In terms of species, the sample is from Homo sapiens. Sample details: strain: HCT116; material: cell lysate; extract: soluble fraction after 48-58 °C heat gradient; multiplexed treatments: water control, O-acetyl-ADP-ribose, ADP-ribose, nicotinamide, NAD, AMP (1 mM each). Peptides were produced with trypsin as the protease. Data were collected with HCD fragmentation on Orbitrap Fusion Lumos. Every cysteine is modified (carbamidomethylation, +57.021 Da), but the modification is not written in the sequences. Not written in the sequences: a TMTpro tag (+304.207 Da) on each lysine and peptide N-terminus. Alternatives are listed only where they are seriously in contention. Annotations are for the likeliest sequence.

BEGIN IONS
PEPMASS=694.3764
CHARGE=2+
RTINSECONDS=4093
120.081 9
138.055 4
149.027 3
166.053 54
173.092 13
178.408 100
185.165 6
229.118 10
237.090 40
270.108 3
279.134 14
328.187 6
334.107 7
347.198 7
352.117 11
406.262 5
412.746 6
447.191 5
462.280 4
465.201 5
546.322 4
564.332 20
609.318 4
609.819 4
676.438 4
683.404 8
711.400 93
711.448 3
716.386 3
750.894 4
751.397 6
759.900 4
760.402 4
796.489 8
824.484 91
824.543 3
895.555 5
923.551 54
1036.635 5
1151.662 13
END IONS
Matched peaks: 120.08 imm F; 166.05 y1; 173.09 y2-CH4SO; 229.12 int(ID); 237.09 y2; 328.19 int(VID); 334.11 y3-H2O; 352.12 y3; 406.26 b1; 447.19 y4-H2O; 465.20 y4; 546.32 b3-H2O; 564.33 b3; 683.40 a4; 711.40 b4; 796.49 a5; 824.48 b5; 895.56 a6; 923.55 b6; 1036.64 b7; 1151.66 b8
Sequences that fit: {"TGTFIVIDAM[+15.9949]": 0.99}
Monoisotopic mass: 1386.7389 Da
Matched intensity: 71%
Backbone bonds with an ion: 8 of 9
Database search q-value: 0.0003
Precursor neutral mass: 1386.738 Da
Cleavage: one end was not made by the enzyme
Residues the ladder does not order: G2-T3